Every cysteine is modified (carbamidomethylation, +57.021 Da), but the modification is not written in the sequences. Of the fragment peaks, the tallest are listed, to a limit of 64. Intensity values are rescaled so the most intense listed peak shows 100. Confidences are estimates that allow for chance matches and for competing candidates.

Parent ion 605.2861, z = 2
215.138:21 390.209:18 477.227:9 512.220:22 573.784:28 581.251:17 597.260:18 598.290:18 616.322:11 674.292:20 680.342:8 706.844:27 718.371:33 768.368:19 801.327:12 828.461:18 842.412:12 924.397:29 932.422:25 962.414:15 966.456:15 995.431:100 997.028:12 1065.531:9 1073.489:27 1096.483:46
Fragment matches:
m/z 581.251: y5
m/z 924.397: y8
m/z 995.431: y9
m/z 1096.483: y10
m/z 215.138: b2
m/z 962.414: b9
Likeliest peptide: ITAEDVGM[Oxidation]ETK [0.99]
Monoisotopic mass: 1208.5595 Da | Precursor error: -1.5 ppm | Share of listed intensity explained: 39% | Bond coverage: 5 of 10 | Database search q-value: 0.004 | Precursor neutral mass: 1208.558 Da | Specificity: one end was not made by the enzyme

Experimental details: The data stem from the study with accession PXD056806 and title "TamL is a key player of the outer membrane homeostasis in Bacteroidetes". Taxon: Flavobacterium johnsoniae. Conditions of this sample: medium: CYE medium. Digestion was done with trypsin. Measurements were performed with timsTOF Pro as the instrument.